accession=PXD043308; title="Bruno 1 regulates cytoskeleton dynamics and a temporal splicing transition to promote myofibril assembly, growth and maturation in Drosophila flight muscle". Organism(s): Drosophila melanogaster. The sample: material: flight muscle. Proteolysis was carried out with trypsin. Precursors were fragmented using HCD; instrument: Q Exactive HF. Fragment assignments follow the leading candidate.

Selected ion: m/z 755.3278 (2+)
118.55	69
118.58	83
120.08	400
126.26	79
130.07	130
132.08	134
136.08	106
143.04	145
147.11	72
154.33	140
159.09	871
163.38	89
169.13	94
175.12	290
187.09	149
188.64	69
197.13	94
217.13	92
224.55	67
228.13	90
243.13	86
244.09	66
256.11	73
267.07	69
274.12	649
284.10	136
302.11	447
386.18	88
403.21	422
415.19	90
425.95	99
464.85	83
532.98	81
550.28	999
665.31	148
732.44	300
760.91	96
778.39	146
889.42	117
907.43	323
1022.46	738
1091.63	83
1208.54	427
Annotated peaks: y1 +R = 175.12 | y3 +PM = 403.21 | y4 +F = 550.28 | y5 +D = 665.31 | y6 +L = 778.39 | y7 +E = 907.43 | y8 +D = 1022.46 | y9 +W = 1208.54 | b2 +DW = 302.11 | y3-NH3 = 386.18 | y7-H2O = 889.42 | b2-H2O = 284.10 | a2 = 274.12 | internal EL = 243.13 | F immonium = 120.08 | W immonium = 159.09
Peptide: DWWDELDFPMR (confidence 0.99)
PTMs: none | Elemental formula: C70H92N16O20S | Calculated mass: 1508.6395 Da | Error: +1.1 ppm | Bond coverage: 8 of 10 | Source protein: Protein lethal(2)essential for life (l(2)efl, P82147) | Measured neutral mass: 1508.641 Da | Residues the ladder does not order: D1-W2, P9-M10